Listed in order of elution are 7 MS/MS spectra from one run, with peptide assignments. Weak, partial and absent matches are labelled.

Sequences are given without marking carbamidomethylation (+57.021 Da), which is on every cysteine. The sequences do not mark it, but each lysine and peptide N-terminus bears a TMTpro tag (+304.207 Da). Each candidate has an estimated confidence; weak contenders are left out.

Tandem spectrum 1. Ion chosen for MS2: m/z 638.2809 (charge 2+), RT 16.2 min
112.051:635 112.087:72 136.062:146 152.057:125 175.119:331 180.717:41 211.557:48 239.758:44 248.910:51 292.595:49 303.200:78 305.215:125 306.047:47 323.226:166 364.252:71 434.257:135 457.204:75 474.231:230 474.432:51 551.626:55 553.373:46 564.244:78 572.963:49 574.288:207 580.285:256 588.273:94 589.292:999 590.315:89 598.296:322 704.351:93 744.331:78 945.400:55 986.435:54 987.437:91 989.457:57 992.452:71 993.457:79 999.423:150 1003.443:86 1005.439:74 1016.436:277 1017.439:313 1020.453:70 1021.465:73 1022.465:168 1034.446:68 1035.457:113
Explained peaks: 175.119 (y1) | 474.231 (y4) | 588.273 (y5) | 434.257 (b1) | 457.204 (y4-NH3) | 744.331 (y7-H3PO4) | 590.315 (b3-H3PO4) | 704.351 (b4-H3PO4) | 589.292 (prec-H3PO4 2+) | 112.087 (R-NH3 immonium) | 305.215 (cleaved tag)
Possible identities:
* ESS[Phospho]NPSDR, fair, 65%
* ES[Phospho]SNPSDR, speculative, 30%
Protein's organism: Homo sapiens

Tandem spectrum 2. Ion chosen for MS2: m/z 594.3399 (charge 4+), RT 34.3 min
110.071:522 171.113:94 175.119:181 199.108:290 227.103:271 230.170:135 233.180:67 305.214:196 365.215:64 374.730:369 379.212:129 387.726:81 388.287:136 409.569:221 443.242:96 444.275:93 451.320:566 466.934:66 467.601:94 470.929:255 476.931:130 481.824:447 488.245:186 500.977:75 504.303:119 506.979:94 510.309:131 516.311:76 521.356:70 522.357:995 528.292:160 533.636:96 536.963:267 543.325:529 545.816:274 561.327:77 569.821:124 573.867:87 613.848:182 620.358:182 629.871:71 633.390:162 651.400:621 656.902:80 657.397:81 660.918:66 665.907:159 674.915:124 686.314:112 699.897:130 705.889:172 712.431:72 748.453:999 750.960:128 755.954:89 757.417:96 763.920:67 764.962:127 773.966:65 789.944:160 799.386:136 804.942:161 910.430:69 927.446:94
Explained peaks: 451.320 (y1) | 522.357 (y2) | 651.400 (y3) | 748.453 (y4) | 374.730 (y4 2+) | 476.931 (b7 3+) | 633.390 (y3-H2O) | 481.824 (b3-H3PO4 2+) | 573.867 (b5-H3PO4 2+) | 613.848 (b5-H2O 2+) | 665.907 (b7-H3PO4 2+) | 705.889 (b7-H2O 2+) | 764.962 (b9-H3PO4 2+) | 804.942 (b9-H2O 2+) | 171.113 (int. PT-CO) | 199.108 (int. PT) | 227.103 (int. PE) | 305.214 (cleaved tag)
Possible identities:
* KRS[Phospho]PSPSPTPEAK, good, 95%
Matched intensity: 49%
Protein's organism: Homo sapiens

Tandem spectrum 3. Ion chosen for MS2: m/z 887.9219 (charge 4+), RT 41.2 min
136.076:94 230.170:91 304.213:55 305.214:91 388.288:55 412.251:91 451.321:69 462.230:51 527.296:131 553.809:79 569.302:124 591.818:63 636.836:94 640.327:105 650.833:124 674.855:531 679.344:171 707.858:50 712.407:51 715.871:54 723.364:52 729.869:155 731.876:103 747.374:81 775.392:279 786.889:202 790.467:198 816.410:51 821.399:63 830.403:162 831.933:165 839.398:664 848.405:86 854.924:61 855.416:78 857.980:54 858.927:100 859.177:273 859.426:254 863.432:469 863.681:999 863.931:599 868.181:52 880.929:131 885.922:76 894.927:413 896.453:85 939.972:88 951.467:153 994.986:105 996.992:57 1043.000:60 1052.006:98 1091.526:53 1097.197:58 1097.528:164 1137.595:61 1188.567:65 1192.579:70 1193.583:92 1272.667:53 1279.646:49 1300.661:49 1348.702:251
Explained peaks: 451.321 (y1) | 304.213 (y2 2+) | 412.251 (y4 2+) | 527.296 (y6 2+) | 591.818 (y7 2+) | 880.929 (y12 2+) | 1137.595 (b8) | 569.302 (b8 2+) | 1300.661 (b9) | 650.833 (b9 2+) | 679.344 (b10 2+) | 729.869 (b11 2+) | 786.889 (b12 2+) | 830.403 (b13 2+) | 894.927 (b14 2+) | 951.467 (b15 2+) | 994.986 (b16 2+) | 1052.006 (b17 2+) | 1348.702 (y9-H3PO4) | 674.855 (y9-H3PO4 2+) | 731.876 (y10-H3PO4 2+) | 775.392 (y11-H3PO4 2+) | 831.933 (y12-H3PO4 2+) | 896.453 (y13-H3PO4 2+) | 939.972 (y14-H3PO4 2+) | 996.992 (y15-H3PO4 2+) | 712.407 (b4-NH3) | 821.399 (b13-H2O 2+) | 885.922 (b14-H2O 2+) | 1043.000 (b17-H2O 2+) | 1091.526 (b18-H2O 2+) | 1272.667 (a9) | 863.432 (prec-H3PO4 4+) | 136.076 (Y immonium) | 305.214 (cleaved tag) | 863.681 (prec-H3PO4 4+ 13C) | 863.931 (prec-H3PO4 4+ 13C2)
Possible identities:
* RGPNYTSGYGTNSELSNPS[Phospho]ETESERK, good, 95%
Matched intensity: 68%
Protein's organism: Homo sapiens

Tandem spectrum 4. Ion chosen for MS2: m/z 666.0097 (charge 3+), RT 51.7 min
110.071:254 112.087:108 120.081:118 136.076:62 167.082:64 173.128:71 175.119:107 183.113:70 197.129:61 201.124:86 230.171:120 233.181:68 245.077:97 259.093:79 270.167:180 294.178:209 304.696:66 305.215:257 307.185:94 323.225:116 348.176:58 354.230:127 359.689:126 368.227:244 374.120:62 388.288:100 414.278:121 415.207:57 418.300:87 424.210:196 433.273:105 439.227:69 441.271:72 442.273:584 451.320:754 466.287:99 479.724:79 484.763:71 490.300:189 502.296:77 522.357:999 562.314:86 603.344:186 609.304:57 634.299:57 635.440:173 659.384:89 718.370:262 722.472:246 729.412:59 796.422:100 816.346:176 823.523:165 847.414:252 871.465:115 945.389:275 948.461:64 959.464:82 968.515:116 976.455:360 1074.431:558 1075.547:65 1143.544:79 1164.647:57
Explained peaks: 451.320 (y1) | 522.357 (y2) | 635.440 (y3) | 722.472 (y4) | 823.523 (y5) | 433.273 (b1) | 816.346 (b4) | 945.389 (b5) | 1074.431 (b6) | 502.296 (b2-H3PO4) | 603.344 (b3-H3PO4) | 718.370 (b4-H3PO4) | 847.414 (b5-H3PO4) | 976.455 (b6-H3PO4) | 173.128 (int. VT-CO) | 183.113 (int. VT-H2O) | 201.124 (int. VT) | 245.077 (int. DE) | 259.093 (int. EE) | 374.120 (int. DEE) | 305.215 (cleaved tag)
Possible identities:
* QS[Phospho]TDEEVTSLAK, good, 90%
* QST[Phospho]DEEVTSLAK, speculative, 10%
Matched intensity: 52%
Protein's organism: Homo sapiens

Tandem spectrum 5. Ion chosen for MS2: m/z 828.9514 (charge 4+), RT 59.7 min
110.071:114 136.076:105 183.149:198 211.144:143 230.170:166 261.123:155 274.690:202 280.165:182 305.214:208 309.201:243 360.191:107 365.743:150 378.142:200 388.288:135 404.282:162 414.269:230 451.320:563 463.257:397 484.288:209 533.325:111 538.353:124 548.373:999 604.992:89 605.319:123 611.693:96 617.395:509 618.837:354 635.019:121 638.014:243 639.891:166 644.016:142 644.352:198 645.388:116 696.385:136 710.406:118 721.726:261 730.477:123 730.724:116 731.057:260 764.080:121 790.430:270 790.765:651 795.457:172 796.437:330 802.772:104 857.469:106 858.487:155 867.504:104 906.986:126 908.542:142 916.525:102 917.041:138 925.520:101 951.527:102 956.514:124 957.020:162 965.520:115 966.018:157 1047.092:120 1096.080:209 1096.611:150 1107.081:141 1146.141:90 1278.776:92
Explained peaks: 451.320 (y1) | 548.373 (y2) | 274.690 (y2 2+) | 463.257 (y5 2+) | 965.520 (b11 2+) | 644.016 (b11 3+) | 730.724 (b13 3+) | 617.395 (y3-H3PO4) | 309.201 (y3-H3PO4 2+) | 730.477 (y4-H3PO4) | 365.743 (y4-H3PO4 2+) | 414.269 (y5-H3PO4 2+) | 1278.776 (b6-H3PO4) | 639.891 (b6-H3PO4 2+) | 906.986 (b10-H2O 2+) | 956.514 (b11-H2O 2+) | 360.191 (int. VPY) | 378.142 (int. PLS[Phospho]) | 136.076 (Y immonium) | 305.214 (cleaved tag) | 644.352 (b11 3+ 13C) | 731.057 (b13 3+ 13C) | 957.020 (b11-H2O 2+ 13C) | 966.018 (b11 2+ 13C)
Possible identities:
* QSTKRS[Phospho]PQQTVPYVVPLS[Phospho]PK, fair, 70%
* QS[Phospho]TKRSPQQTVPYVVPLS[Phospho]PK, speculative, 15%
* anything else, speculative, 15%
Protein's organism: Homo sapiens

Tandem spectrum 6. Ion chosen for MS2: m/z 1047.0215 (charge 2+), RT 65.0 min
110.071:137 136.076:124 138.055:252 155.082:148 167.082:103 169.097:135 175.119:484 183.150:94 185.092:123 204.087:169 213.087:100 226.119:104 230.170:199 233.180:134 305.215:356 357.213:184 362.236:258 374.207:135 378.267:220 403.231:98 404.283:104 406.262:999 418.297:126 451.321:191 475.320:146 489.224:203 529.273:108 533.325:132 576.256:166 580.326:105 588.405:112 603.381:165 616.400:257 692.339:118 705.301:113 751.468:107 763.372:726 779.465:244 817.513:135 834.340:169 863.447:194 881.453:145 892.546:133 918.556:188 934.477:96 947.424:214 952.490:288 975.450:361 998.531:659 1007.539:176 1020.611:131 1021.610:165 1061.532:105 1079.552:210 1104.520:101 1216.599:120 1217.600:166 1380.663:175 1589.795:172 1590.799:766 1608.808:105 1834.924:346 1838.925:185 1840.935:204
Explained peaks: 175.119 (y1) | 403.231 (y3) | 406.262 (b1) | 616.400 (b3) | 779.465 (b4) | 892.546 (b5) | 1020.611 (b6) | 529.273 (y5-H3PO4) | 692.339 (y6-H3PO4) | 763.372 (y7-H3PO4) | 975.450 (y9-H3PO4) | 1216.599 (y11-H3PO4) | 1589.795 (y14-H3PO4) | 378.267 (a1) | 475.320 (a2) | 588.405 (a3) | 751.468 (a4) | 374.207 (int. PLY) | 136.076 (Y immonium) | 305.215 (cleaved tag) | 1021.610 (b6 13C) | 1217.600 (y11-H3PO4 13C)
Possible identities:
* TPLYLQPDAYGS[Phospho]LDR, firm, 99%
Matched intensity: 41%
Protein's organism: Homo sapiens

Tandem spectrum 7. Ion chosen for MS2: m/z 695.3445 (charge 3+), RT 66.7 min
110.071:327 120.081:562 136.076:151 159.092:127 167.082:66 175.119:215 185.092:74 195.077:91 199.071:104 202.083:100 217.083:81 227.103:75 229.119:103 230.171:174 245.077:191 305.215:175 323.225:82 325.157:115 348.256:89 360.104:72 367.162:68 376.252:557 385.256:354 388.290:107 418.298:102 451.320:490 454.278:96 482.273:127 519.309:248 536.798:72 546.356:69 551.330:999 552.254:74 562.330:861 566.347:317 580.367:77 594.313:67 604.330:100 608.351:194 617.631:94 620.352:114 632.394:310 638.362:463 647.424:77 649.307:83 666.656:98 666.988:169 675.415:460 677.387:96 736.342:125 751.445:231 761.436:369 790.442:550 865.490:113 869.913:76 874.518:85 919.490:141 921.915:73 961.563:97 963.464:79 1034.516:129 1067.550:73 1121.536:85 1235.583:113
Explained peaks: 175.119 (y1) | 385.256 (y3) | 552.254 (y4) | 649.307 (y5) | 325.157 (y5 2+) | 736.342 (y6) | 963.464 (y8) | 376.252 (b1) | 562.330 (b2) | 675.415 (b3) | 790.442 (b4) | 919.490 (b5) | 1034.516 (b6) | 1121.536 (b7) | 1235.583 (b8) | 454.278 (y4-H3PO4) | 551.330 (y5-H3PO4) | 638.362 (y6-H3PO4) | 751.445 (y7-H3PO4) | 865.490 (y8-H3PO4) | 1067.550 (y10-H3PO4) | 348.256 (a1) | 647.424 (a3) | 167.082 (int. SP-H2O) | 185.092 (int. SP) | 202.083 (int. SN) | 217.083 (int. DE-CO) | 229.119 (int. LD) | 245.077 (int. DE) | 360.104 (int. DED) | 159.092 (W immonium) | 305.215 (cleaved tag)
Possible identities:
* AWLDEDSNLSPS[Phospho]PLR, good, 90%
Matched intensity: 58%
Protein's organism: Homo sapiens

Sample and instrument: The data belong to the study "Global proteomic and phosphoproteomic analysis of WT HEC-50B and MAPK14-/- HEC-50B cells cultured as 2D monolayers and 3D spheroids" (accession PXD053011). Organism: Homo sapiens. The study asks how 3D spheroid culture, which mimics malignant peritoneal effusion, changes the proteome and phosphoproteome of high grade endometrial carcinoma cells, and whether the kinase MAPK14 (p38a) is needed for these changes. Wild type and MAPK14 knockout HEC-50B cells were grown as 2D monolayers or 3D spheroids for 12 days in biological triplicate, then TMTpro 16plex labelled and pooled. These runs are the phosphopeptide-enriched fractions of the pooled plex. CSK lysis, reduction/alkylation, LysC/trypsin digestion, TMTpro 16plex labelling, pooling, high pH reversed-phase fractionation, Fe-NTA phosphopeptide enrichment; nanoLC on Aurora C18, 100 min gradient, Orbitrap Exploris 480 turboTMTpro, HCD. Experimental condition: strain: HEC-50B; material: cells; time: 12 days culture; extract: phosphopeptides (Fe-NTA enrichment); mixed conditions: wild type and MAPK14 knockout, 2D monolayer and 3D spheroid; fraction: 1. The peptides result from digestion with trypsin. Instrument and fragmentation method: Orbitrap Exploris 480, HCD.